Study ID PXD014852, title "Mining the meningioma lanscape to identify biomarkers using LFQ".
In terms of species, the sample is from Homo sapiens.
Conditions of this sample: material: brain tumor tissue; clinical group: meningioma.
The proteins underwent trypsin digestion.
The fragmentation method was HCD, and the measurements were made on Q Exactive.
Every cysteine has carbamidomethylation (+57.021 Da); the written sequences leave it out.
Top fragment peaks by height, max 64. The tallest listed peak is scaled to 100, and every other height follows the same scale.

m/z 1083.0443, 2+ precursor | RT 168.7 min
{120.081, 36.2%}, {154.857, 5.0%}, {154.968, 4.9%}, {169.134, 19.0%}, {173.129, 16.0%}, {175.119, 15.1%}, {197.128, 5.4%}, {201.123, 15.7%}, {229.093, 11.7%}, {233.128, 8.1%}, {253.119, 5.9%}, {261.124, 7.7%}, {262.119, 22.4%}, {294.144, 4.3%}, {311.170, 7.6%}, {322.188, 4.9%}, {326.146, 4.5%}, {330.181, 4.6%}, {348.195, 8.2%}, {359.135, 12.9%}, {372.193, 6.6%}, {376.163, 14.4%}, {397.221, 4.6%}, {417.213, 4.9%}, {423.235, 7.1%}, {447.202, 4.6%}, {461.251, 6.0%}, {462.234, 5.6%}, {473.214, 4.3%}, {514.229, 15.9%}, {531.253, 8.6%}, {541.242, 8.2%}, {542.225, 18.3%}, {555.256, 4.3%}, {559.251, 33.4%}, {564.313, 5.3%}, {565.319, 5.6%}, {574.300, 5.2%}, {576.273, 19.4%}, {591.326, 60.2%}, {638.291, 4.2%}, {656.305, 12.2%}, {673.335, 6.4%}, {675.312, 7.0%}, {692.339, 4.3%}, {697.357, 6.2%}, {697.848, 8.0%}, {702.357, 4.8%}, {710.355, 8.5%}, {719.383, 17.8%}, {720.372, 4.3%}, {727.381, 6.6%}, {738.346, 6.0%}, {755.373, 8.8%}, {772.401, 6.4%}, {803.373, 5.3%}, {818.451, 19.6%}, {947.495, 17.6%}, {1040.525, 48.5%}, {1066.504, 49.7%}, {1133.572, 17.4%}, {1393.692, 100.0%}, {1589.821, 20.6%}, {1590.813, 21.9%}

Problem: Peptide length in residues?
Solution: The peptide has 18 residues.

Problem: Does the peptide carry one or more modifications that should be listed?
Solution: No, none to report.

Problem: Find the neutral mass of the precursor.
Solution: First m/z − 1.00728, then × 2: 2164.074 Da.

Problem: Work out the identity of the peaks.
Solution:
175.119  y1
322.188  y2
423.235  y3
591.326  y5
719.383  y6
818.451  y7
947.495  y8
1133.572  y9
1393.692  y11
697.357  y11²⁺
1589.821  y13
201.123  b2
348.195  b3
462.234  b4
576.273  b5
673.335  b6
772.401  b7
574.300  y5-NH3
702.357  y6-NH3
330.181  b3-H2O
559.251  b5-NH3
656.305  b6-NH3
755.373  b7-NH3
173.129  a2
169.134  internal PV-CO
197.128  internal PV
229.093  internal NN
233.128  internal PY-CO
261.124  internal PY
262.119  internal FN
311.170  internal NPV
326.146  internal NNP
376.163  internal FNN
417.213  internal PATF
447.202  internal PYW
473.214  internal FNNP
675.312  internal PYWEV
803.373  internal PYWEVQ
120.081  immonium F
1590.813  y13+i

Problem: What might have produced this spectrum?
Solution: SLFNNPVPYWEVQPATFR - firm

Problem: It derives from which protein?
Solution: Biglycan (BGN, P21810), residues 336 to 353.